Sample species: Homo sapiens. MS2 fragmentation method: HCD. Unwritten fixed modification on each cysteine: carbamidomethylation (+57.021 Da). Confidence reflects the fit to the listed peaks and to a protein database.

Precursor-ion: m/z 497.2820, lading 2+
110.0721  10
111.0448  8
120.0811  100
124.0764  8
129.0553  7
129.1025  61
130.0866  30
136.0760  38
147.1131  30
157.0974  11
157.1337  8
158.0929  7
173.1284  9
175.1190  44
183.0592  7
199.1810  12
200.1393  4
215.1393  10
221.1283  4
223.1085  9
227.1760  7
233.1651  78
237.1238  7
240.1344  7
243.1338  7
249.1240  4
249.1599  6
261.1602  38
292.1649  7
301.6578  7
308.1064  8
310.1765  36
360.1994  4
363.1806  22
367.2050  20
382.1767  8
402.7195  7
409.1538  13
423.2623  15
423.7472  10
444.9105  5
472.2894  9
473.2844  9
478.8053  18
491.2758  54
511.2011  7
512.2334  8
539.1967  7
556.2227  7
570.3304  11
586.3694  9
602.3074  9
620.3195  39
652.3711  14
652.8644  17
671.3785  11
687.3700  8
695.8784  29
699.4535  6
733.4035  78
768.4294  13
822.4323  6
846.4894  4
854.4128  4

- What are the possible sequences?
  {"FLLEKGMR": "99%"}

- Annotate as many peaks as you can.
  120.0811	F immonium
158.0929	y1-NH3
175.1190	y1
199.1810	internal-LL-CO
215.1393	internal-LE-CO
227.1760	internal-LL
233.1651	a2
243.1338	internal-LE
261.1602	b2
301.6578	y5-H2O(2+)
363.1806	y3
367.2050	y6(2+)
423.7472	y7(2+)
491.2758	y4
602.3074	y5-H2O
620.3195	y5
671.3785	b6-NH3
733.4035	y6
846.4894	y7